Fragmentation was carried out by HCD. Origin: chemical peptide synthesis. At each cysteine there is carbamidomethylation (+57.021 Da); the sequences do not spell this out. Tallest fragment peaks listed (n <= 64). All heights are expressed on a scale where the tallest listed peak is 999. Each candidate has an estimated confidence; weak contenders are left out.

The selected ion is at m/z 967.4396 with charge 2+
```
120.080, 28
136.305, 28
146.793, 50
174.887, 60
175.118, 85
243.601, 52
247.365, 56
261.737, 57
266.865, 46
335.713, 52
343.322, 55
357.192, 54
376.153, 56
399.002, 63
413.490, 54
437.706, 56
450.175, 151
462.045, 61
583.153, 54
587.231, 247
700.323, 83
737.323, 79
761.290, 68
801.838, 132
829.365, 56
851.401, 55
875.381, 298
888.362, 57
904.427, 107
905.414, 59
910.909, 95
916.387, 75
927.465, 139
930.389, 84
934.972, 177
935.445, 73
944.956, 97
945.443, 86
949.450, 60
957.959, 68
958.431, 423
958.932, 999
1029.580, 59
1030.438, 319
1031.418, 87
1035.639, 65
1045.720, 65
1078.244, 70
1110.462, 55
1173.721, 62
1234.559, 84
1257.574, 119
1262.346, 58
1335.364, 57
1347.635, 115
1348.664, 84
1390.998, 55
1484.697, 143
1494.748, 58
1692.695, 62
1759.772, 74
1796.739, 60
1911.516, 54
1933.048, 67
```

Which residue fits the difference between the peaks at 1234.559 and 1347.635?
Spacing 113.076 -> leucine or isoleucine (L/I), residue mass 113.084.

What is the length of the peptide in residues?
It has 16 residues.

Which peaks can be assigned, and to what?
175.118 -> y1 +R, 450.175 -> y3 +CD, 587.231 -> y4 +H, 700.323 -> y5 +I, 829.365 -> y6 +E, 916.387 -> y7 +S, 1030.438 -> y8 +N, 1257.574 -> y10 +NI, 737.323 -> y12++ +SE, 801.838 -> y13++ +E, 875.381 -> y14++ +F, 910.909 -> y15++ +A, 904.427 -> b8, 1234.559 -> b11 +NSE, 1347.635 -> b12 +I, 1484.697 -> b13 +H, 1759.772 -> b15 +CD, 958.431 -> parent-H2O++, 958.932 -> parent-NH3++, 120.080 -> immonium F

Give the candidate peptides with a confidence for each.
LAFESENINSEIHCDR
Match confidence: 0.99
Close rivals: none found

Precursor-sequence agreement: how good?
+0.5 ppm, based on a calculated m/z of 967.4391.

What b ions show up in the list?
b8, b11, b12, b13 and b15.